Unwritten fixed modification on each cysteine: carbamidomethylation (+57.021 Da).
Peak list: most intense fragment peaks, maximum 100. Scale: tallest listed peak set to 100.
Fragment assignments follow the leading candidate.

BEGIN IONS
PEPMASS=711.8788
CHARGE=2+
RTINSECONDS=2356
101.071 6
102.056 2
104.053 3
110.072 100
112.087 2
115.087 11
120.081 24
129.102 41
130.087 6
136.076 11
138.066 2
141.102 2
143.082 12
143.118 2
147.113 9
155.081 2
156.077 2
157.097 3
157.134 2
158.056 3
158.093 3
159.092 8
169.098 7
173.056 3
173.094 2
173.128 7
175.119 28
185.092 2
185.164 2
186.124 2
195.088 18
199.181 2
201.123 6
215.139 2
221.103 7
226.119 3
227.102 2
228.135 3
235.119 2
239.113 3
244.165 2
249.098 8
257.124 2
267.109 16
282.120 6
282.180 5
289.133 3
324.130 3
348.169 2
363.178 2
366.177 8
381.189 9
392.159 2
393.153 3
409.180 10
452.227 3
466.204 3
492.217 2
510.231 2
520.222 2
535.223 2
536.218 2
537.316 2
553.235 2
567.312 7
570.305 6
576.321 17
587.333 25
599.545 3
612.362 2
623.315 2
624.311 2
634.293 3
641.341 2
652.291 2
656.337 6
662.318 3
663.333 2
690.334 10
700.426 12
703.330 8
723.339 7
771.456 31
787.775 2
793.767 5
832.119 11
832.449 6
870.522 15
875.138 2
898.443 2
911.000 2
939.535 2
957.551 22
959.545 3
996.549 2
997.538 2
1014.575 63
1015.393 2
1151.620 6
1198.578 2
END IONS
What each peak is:
* 175.119 = y1 +R
* 587.333 = y5
* 700.426 = y6 +L
* 771.456 = y7 +A
* 870.522 = y8 +V
* 957.551 = y9 +S
* 1014.575 = y10 +G
* 1151.620 = y11 +H
* 576.321 = y11^2
* 143.082 = b1 +[+43.0058]-V
* 409.180 = b3 +EH
* 466.204 = b4 +G
* 553.235 = b5 +S
* 723.339 = b7 +VA
* 158.093 = y1-17
* 289.133 = y2-17
* 570.305 = y5-17
* 939.535 = y9-18
* 996.549 = y10-18
* 997.538 = y10-17
* 567.312 = y11-18^2
* 535.223 = b5-18
* 634.293 = b6-18
* 115.087 = a1
* 381.189 = a3
* 141.102 = internal PA-28
* 169.098 = internal PA
* 195.088 = internal HG
* 239.113 = internal EH-28
* 249.098 = internal EH-18
* 267.109 = internal EH
* 282.120 = internal HGS
* 282.180 = internal ALP
* 324.130 = internal EHG
* 102.056 = Imm-E
* 104.053 = Imm-M
* 110.072 = Imm-H
* 112.087 = Imm-R-17
Call: [+43.0058]-VEHGSVALPAIMR
Assignment confidence: 0.99
Calculated monoisotopic mass: 1421.7449 Da
Mass error: -1.3 ppm
Share of listed intensity explained: 63%
Protein match: Talin-1 (TLN1, Q9Y490)
Taxon: Homo sapiens
Precursor neutral mass: 1421.743 Da

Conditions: Sample source (organism): Homo sapiens. Conditions of this sample: material: lung tissue; clinical group: adjacent non-tumor lung; method: label-free LC-MS/MS, Q Exactive, basic reversed-phase fractionation; fraction: bRPLC fraction 12. The digest was prepared with trypsin. Fragmented by HCD.